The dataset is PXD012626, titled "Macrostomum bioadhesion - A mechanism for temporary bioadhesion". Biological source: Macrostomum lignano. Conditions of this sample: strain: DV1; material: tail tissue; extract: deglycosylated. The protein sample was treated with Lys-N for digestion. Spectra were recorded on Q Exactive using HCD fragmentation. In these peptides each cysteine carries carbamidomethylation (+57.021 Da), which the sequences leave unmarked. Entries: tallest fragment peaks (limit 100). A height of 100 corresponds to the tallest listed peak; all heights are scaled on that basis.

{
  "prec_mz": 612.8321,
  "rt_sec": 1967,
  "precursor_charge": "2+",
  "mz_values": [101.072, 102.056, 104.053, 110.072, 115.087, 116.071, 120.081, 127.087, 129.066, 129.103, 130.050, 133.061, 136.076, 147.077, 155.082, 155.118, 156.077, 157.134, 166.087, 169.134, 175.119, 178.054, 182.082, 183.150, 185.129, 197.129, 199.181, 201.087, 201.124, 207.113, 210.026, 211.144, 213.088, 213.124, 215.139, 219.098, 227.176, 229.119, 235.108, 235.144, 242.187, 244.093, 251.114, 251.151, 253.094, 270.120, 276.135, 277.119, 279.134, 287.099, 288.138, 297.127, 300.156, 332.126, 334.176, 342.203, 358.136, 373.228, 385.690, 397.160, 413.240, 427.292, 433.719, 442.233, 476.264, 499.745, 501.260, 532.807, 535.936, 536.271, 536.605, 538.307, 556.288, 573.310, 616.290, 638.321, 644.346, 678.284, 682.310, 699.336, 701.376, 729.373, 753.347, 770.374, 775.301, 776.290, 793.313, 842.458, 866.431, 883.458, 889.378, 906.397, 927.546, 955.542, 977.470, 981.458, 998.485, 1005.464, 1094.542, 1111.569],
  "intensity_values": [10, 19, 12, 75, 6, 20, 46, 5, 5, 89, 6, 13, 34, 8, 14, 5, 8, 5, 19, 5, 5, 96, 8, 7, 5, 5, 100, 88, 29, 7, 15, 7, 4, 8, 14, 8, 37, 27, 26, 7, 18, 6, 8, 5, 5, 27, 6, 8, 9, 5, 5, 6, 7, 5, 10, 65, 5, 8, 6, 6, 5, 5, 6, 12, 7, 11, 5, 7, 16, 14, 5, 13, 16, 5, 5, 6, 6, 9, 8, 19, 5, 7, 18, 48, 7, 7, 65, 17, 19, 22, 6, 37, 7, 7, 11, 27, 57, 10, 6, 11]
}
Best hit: ILDIACRIHN (near certain, 99%)
PTMs: only the fixed ones | Error: +4.2 ppm | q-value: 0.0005 | Measured neutral mass: 1223.650 Da | Cleavage: one end was not made by the enzyme | Residues whose order the peaks leave open: C6-R7
Fragment ions: immonium H (110.07), y1 (133.06), a2 (199.18), b2 (227.18), y2-NH3 (253.09), y2 (270.12), DIA internal (300.16), b3 (342.20), y6++ (385.69), LDIA internal (413.24), y7-NH3++ (433.72), y7++ (442.23), y8++ (499.75), IACR internal (501.26), y9++ (556.29), y5-NH3 (682.31), y5 (699.34), y6-NH3 (753.35), y6 (770.37), b7 (842.46), y7-NH3 (866.43), y7 (883.46), a8 (927.55), b8 (955.54), y8-NH3 (981.46), y8 (998.49), y9-NH3 (1094.54), y9 (1111.57)